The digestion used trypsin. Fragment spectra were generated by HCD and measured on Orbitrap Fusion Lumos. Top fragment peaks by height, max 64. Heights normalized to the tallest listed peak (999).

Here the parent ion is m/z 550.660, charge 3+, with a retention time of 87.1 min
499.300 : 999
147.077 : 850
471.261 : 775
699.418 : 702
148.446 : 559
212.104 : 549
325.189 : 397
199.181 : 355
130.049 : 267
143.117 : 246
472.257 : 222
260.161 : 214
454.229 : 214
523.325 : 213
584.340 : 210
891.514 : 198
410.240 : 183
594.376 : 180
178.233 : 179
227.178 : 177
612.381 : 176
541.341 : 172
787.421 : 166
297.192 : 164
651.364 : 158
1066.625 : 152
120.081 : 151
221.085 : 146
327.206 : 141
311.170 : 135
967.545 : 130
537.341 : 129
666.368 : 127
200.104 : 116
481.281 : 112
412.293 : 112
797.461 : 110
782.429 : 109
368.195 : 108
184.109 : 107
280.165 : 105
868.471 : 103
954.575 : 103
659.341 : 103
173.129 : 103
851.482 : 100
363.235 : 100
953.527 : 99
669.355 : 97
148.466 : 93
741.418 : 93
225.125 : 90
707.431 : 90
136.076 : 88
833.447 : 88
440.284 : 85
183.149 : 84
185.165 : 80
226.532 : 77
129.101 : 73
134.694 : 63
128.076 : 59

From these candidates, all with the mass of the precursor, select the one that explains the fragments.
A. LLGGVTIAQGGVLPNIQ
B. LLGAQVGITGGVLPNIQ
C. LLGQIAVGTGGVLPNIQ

Option A, LLGGVTIAQGGVLPNIQ.

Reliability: secure, 99%
Identified fragments: y(1)-NH3 at 130.05, y(1) at 147.08, a(2) at 199.18, b(2) at 227.18, y(2) at 260.16, int(LPN) at 325.19, int(LGGV) at 327.21, a(5) at 412.29, b(5) at 440.28, y(4)-NH3 at 454.23, y(4) at 471.26, b(6)-H2O at 523.33, b(6) at 541.34, y(5) at 584.34, y(8) at 797.46, b(11) at 967.55, b(12) at 1066.63